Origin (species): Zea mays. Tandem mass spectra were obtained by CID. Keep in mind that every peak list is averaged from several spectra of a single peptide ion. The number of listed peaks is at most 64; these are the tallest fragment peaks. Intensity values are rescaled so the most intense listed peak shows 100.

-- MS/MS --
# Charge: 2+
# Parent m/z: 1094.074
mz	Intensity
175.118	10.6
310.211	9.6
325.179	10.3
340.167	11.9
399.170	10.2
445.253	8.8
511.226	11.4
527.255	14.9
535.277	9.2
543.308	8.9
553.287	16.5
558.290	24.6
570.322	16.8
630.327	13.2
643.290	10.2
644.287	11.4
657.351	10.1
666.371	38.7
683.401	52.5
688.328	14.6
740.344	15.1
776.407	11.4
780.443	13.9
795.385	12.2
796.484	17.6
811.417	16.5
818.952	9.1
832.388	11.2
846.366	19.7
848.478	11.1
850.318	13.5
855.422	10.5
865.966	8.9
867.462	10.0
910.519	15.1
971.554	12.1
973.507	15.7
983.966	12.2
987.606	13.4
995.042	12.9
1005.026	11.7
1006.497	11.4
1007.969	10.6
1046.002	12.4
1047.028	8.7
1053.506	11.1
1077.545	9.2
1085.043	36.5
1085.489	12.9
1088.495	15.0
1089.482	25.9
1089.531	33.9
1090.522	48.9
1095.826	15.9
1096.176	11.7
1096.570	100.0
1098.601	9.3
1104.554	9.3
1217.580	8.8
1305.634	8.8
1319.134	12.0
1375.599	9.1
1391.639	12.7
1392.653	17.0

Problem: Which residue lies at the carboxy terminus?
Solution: Arginine (R).

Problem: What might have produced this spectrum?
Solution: QLTNLLLSSQPESFANPATR
Probability correct: 99%

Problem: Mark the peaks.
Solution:
- b6, 683.401
- b6-NH3, 666.371
- precursor-H2O++, 1085.043
- y10, 1089.531
- y5, 558.290
- b7, 796.484
- y13 iso1, 1392.653
- b5, 570.322
- b5-NH3, 553.287
- y18++, 973.507
- y13, 1391.639
- y12-NH3++, 644.287
- y7, 776.407
- y1, 175.118
- b3-H2O, 325.179
- b10, 1098.601
- y16++, 865.966
- y11, 1217.580

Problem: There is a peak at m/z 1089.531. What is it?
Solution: You are looking at y10 at m/z 1089.531, which corresponds to the last 10 residues (PESFANPATR), charge 1+.

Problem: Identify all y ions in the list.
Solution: y1, y5, y7, y10, y11, y13, y16 and y18.

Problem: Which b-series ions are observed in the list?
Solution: b5, b6, b7 and b10.